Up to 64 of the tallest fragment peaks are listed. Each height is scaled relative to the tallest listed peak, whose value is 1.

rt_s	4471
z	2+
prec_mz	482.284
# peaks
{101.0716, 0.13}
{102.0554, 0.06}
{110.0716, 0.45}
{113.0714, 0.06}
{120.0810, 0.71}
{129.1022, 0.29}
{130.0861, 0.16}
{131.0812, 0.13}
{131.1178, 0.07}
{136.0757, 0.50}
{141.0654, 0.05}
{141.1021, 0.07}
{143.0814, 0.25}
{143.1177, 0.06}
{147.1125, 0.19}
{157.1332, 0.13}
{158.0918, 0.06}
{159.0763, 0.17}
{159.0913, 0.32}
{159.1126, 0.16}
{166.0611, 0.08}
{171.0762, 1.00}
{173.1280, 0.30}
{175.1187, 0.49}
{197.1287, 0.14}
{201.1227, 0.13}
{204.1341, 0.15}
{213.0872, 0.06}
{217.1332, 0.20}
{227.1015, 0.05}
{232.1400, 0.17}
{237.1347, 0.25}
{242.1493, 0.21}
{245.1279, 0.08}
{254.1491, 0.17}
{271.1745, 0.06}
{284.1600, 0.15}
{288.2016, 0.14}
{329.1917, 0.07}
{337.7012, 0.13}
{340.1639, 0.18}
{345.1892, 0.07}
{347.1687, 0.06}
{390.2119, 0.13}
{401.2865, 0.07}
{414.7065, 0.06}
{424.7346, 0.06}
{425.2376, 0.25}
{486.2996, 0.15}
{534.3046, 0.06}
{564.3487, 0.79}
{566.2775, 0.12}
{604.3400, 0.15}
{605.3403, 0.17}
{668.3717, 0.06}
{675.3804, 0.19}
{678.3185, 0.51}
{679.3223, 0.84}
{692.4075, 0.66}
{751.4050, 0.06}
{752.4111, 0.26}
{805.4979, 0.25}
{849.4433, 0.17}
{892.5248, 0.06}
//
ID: ASLQYLLR 99%
Modified residues: none | Theoretical neutral mass: 962.5549 Da | Organism: Homo sapiens | Stretches of unproven order: none
Peaks accounted for:
101.0716,Imm-Q
131.0812,a2
136.0757,Imm-Y
141.0654,b2-H2O
158.0918,y1-NH3
159.0763,b2
175.1187,y1
254.1491,b3-H2O
271.1745,y2-NH3
288.2016,y2
401.2865,y3
564.3487,y4
675.3804,y5-NH3
692.4075,y5
805.4979,y6
892.5248,y7

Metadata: Biological source: Homo sapiens. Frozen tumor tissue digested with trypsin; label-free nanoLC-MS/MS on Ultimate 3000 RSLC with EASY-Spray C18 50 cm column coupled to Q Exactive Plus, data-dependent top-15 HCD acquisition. The protease used was trypsin. Fragment spectra were generated by HCD and measured on Q Exactive Plus.